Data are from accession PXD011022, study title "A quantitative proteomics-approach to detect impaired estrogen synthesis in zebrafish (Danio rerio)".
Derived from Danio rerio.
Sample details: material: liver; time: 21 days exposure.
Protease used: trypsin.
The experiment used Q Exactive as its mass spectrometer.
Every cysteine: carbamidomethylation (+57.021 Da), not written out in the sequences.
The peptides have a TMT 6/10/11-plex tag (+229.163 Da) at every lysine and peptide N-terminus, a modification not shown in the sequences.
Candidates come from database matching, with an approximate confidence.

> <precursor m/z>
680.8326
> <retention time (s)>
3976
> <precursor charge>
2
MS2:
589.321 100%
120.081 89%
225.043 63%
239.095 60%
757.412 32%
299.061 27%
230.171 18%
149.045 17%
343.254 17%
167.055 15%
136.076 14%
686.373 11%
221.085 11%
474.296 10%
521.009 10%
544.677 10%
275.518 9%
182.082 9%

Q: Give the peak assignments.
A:
mz,ion
182.08,y1 +Y
343.25,b1 +I
474.30,b2 +M
589.32,b3 +D
686.37,b4 +P
757.41,b5 +A
120.08,imm. F
136.08,imm. Y
230.17,tag ion

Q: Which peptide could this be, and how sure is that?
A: {"IMDPAFSSTY": "99%"}

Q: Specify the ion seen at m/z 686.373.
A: The identity of the m/z 686.373 peak is b4: the first 4 residues (IMDP), charge 1+.